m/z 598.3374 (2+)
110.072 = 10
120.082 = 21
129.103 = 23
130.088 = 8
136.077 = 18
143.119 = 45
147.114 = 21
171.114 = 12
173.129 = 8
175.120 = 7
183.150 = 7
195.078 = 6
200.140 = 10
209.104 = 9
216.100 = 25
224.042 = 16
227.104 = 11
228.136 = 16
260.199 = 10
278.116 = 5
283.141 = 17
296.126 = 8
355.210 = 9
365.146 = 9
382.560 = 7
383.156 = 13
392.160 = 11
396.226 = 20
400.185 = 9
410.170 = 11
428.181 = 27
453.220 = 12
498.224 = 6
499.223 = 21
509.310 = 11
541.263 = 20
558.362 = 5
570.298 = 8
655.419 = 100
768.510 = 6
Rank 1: (-17.03)-QTTNLPANLLK (0.99)
Modifications: cyclisation to pyroglutamate on the N-terminus
Molecular formula: C53H90N14O17
Precursor error: -0.5 ppm
Share of listed intensity explained: 49%
Cleavages seen: 5 of 10
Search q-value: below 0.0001
Source protein: Uncharacterized protein YceG (yceG, O34809)
Protein positions: 434-444
Organism: Bacillus subtilis
Order not fixed by the main ion series: Q1-N4, A7-L9
Annotation: 147.11 (y1) | 260.20 (y2) | 558.36 (y5) | 655.42 (y6) | 768.51 (y7) | 428.18 (b4) | 541.26 (b5) | 129.10 (y1-H2O) | 130.09 (y1-NH3) | 195.08 (b2-H2O) | 296.13 (b3-H2O) | 410.17 (b4-H2O) | 400.19 (a4) | 283.14 (internal PAN) | 396.23 (internal NLPA) | 509.31 (internal PANLL)

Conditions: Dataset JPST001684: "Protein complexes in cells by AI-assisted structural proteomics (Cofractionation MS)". Organism of origin: Bacillus subtilis subsp. subtilis str. 168. Sample conditions: strain: 168. The proteins were cleaved with trypsin. Data were collected on Q Exactive.